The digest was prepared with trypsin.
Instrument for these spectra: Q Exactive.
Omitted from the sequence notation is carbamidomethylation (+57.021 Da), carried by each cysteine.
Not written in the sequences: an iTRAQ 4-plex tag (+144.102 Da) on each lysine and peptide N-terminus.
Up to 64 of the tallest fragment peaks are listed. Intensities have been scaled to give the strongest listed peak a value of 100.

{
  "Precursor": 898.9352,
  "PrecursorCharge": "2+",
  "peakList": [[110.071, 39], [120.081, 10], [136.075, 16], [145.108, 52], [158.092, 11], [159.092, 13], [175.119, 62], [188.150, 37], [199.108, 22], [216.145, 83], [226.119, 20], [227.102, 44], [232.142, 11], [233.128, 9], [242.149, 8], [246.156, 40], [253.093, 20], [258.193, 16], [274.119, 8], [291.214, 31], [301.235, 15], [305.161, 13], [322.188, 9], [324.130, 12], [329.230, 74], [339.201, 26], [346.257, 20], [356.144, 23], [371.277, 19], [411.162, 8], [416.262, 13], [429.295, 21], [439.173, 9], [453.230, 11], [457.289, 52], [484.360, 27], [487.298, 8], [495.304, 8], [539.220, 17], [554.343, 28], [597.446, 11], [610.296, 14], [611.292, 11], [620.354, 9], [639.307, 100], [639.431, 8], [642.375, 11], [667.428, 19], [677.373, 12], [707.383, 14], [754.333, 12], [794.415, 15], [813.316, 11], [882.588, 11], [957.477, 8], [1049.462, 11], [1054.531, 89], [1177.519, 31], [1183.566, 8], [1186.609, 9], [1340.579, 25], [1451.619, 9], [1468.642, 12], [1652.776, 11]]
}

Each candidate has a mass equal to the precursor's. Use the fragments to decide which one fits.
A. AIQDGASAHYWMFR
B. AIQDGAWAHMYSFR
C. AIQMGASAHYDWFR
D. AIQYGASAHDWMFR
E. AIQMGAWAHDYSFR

The answer is AIQYGASAHDWMFR, option D.

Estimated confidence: 0.99
Peaks accounted for: imm. H at 110.071 | imm. F at 120.081 | imm. Y at 136.075 | cleaved tag at 145.108 | y1-NH3 at 158.092 | imm. W at 159.092 | y1 at 175.119 | a1 at 188.150 | b1 at 216.145 | int IQ at 242.149 | int HD at 253.093 | a2 at 301.235 | y2-NH3 at 305.161 | y2 at 322.188 | int AHD at 324.130 | b2 at 329.230 | int SAHD at 411.162 | a3 at 429.295 | int HDW at 439.173 | y3 at 453.230 | b3 at 457.289 | b4 at 620.354 | y4 at 639.307 | b5 at 677.373 | y5 at 754.333 | y8 at 1049.462 | y10 at 1177.519 | y11 at 1340.579 | y12-NH3 at 1451.619 | y12 at 1468.642